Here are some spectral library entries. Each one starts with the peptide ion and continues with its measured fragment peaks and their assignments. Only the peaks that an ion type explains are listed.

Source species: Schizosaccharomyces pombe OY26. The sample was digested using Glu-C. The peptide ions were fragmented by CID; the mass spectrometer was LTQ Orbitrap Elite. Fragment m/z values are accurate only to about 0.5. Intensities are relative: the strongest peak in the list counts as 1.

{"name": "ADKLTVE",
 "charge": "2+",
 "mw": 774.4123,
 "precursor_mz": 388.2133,
 "mz_values": [129.92, 147.96, 187.03, 247.07, 297.06, 330.22, 348.13, 428.17, 429.15, 461.24, 511.26, 529.29, 530.27, 571.36, 589.38, 590.36, 610.36, 611.36, 628.34, 629.35, 704.37],
 "intensity_values": [0.12, 0.60, 0.15, 0.23, 0.05, 0.03, 0.08, 0.10, 0.04, 0.12, 0.09, 0.28, 0.06, 0.03, 0.47, 0.09, 0.32, 0.08, 1.00, 0.23, 0.09],
 "label": ["y1-H2O", "y1", "b2", "y2", "b3-H2O", "y3-H2O", "y3", "b4", "b4 isotope", "y4", "b5-H2O", "b5", "b5 isotope", "y5-H2O", "y5", "y5 isotope", "b6-H2O", "b6-H2O isotope", "b6", "b6 isotope", "y6"]}
Confidence: confident

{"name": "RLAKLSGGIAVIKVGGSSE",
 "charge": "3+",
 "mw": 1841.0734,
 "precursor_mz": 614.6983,
 "mz_values": [341.22, 448.99, 469.35, 484.60, 534.06, 554.39, 564.52, 582.44, 583.46, 663.34, 664.30, 669.54, 704.26, 732.93, 776.40, 777.35, 783.47, 804.59, 848.33, 875.49, 876.47, 946.51, 947.49],
 "intensity_values": [0.21, 0.30, 0.24, 0.54, 0.42, 0.15, 0.09, 0.32, 0.11, 0.48, 0.13, 0.09, 0.27, 0.22, 1.00, 0.44, 0.19, 0.13, 0.18, 0.61, 0.29, 0.82, 0.33],
 "label": ["b3", "b9++", "b4", "b10++", "b11++", "a5", "b5-H2O", "b5", "b5 isotope", "y7", "y7 isotope", "b6", "b14++", "b15++", "y8", "y8 isotope", "b8", "b17++", "b18++", "y9", "y9 isotope", "y10", "y10 isotope"]}
Confidence: confident